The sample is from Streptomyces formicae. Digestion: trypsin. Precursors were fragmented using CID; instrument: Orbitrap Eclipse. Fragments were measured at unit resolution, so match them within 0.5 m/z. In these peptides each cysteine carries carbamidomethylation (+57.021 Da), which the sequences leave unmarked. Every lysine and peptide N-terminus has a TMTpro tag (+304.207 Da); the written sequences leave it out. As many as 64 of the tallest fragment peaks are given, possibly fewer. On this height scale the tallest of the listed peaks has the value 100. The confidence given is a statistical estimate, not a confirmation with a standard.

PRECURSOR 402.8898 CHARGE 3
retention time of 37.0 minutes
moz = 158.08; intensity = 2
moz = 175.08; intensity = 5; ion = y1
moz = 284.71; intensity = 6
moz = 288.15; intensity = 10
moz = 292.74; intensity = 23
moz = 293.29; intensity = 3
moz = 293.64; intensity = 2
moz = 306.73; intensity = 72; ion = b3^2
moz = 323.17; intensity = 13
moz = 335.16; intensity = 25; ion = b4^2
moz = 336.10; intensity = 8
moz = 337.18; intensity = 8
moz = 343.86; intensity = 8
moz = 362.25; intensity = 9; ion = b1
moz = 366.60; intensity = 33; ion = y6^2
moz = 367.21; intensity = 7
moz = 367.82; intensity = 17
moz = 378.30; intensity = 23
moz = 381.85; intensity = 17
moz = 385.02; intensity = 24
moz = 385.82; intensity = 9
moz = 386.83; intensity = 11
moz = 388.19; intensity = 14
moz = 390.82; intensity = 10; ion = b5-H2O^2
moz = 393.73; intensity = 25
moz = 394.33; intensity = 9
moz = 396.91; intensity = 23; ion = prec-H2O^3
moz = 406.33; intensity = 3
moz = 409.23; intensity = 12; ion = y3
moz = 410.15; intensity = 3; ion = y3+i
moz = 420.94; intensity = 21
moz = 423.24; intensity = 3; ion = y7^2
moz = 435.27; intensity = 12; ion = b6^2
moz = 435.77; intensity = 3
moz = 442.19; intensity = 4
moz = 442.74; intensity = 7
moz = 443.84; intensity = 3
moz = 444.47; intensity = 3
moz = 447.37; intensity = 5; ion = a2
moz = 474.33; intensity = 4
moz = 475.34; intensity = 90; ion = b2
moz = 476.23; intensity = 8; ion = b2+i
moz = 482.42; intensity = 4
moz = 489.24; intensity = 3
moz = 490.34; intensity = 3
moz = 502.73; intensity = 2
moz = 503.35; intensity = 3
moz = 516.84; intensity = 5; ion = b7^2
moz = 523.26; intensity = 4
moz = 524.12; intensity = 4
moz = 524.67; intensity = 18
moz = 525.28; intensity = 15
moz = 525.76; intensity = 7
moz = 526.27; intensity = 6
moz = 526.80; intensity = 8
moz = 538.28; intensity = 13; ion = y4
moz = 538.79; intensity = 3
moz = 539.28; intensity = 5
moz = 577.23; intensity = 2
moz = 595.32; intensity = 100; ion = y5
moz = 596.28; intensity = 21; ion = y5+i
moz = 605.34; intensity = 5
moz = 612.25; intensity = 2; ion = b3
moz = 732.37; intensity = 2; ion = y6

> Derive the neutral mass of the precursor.
1205.648 Da, found by subtracting 1.00728 from the m/z and multiplying the difference by 3.

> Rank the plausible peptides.
GLHGEAYR (secure)

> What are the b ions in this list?
b1, b2, b3, b4, b6 and b7.